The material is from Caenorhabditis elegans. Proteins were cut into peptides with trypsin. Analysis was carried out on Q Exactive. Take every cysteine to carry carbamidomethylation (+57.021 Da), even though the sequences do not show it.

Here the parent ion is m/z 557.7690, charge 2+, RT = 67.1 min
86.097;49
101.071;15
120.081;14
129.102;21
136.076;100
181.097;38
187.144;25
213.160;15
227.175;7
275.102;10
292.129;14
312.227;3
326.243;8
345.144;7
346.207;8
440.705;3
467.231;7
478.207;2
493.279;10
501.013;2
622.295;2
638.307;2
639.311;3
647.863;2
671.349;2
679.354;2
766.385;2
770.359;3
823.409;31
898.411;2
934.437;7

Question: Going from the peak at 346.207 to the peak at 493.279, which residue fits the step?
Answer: Gap: 147.072 | Match: phenylalanine (F) | Residue mass: 147.068

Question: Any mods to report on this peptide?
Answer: None to report.

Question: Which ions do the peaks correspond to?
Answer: 346.207 (y3+ +QAK); 493.279 (y4+ +F); 679.354 (y5+ +W); 766.385 (y6+ +S); 823.409 (y7+ +G); 292.129 (b2+ +YQ); 129.102 (y1-H2O+); 934.437 (y8-NH3+); 467.231 (y8-H2O++); 275.102 (b2-NH3+); 478.207 (int(GSWF)); 101.071 (Q immonium); 120.081 (F immonium); 136.076 (Y immonium)

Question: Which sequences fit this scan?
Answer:
1. YQGSWFQAK [99%]

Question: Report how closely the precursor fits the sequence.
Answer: Theory gives m/z 557.7694; the error is then -0.8 ppm.

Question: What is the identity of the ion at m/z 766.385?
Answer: Peak at m/z 766.385, assigned y6+: the last 6 residues (SWFQAK), charge 1+.

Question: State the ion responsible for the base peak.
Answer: The signal at m/z 136.076 corresponds to Y immonium, namely the immonium ion of tyrosine.